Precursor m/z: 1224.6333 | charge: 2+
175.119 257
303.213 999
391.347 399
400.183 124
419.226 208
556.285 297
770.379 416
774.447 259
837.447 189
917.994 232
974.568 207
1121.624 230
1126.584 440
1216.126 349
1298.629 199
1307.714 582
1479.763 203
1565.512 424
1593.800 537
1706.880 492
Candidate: GNLDVDKLNGDWFSIVVASDKR
Probability correct: 99%
PTMs: none | Elemental formula: C108H170N30O35 | Theoretical neutral mass: 2447.2445 Da | Mass error: +3.1 ppm | Backbone bonds with an ion: 11 of 21 | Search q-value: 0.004 | Observed mass: 2447.252 Da | Order taken from the database: G1-D4, V5-D6, G10-D11, S14-I15, V16-D20
Fragment annotation: 175.119 y1, 303.213 y2, 400.183 b4, 774.447 y7, 837.447 b8-H2O, 917.994 y16²⁺, 974.568 y9, 1121.624 y10, 1216.126 p-NH3²⁺, 1307.714 y11, 1479.763 y13, 1593.800 y14, 1706.880 y15

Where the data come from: Sample organism: Rattus norvegicus. Scent marks, urine or clitoral gland extracts diluted in 25 mM ammonium bicarbonate, in-solution trypsin digestion; nanoLC C18 (50 cm) 3-40% acetonitrile gradient, Q Exactive or Q Exactive HF, DDA top-10 HCD, label-free quantification. Peptides were produced with trypsin as the protease.